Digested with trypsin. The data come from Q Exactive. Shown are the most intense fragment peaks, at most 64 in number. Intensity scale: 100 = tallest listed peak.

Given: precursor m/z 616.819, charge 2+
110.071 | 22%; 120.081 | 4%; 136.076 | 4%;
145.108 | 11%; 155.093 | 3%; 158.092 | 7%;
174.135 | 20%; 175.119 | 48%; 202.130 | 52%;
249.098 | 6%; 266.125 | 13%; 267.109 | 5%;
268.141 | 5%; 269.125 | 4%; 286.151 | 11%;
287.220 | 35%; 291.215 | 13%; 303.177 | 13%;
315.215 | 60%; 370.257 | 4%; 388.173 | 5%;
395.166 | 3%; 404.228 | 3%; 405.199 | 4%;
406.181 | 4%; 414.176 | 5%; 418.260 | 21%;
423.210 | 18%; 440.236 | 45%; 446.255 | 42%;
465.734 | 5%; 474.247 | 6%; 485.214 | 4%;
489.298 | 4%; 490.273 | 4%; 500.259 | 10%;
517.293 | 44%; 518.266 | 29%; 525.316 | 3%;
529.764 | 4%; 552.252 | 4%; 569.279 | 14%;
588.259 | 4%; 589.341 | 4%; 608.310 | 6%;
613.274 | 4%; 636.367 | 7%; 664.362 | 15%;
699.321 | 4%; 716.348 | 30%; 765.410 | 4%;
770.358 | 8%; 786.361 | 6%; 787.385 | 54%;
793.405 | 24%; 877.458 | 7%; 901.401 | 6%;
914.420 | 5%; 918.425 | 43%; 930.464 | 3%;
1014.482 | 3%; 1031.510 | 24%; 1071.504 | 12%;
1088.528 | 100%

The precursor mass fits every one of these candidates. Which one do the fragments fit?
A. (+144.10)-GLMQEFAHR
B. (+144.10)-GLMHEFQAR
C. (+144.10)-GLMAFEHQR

It's C: (+144.10)-GLMAFEHQR. b and y ions matched to peaks: 8 for A, 8 for B and 17 for C.

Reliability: 99%
Fragment annotation:
- 110.07: immonium H
- 120.08: immonium F
- 145.11: whole tag
- 158.09: y1-NH3
- 174.14: a1
- 175.12: y1
- 202.13: b1
- 249.10: EH-H2O internal
- 266.13: HQ internal
- 267.11: EH internal
- 286.15: y2-NH3
- 287.22: a2
- 303.18: y2
- 315.22: b2
- 395.17: EHQ internal
- 414.18: FEH internal
- 418.26: a3
- 423.21: y3-NH3
- 440.24: y3
- 446.26: b3
- 465.73: b7++
- 485.21: AFEH internal
- 489.30: a4
- 517.29: b4
- 529.76: b8++
- 552.25: y4-NH3
- 569.28: y4
- 608.31: precursor-NH3++
- 636.37: a5
- 664.36: b5
- 699.32: y5-NH3
- 716.35: y5
- 765.41: a6
- 770.36: y6-NH3
- 787.39: y6
- 793.41: b6
- 901.40: y7-NH3
- 918.43: y7
- 930.46: b7
- 1014.48: y8-NH3
- 1031.51: y8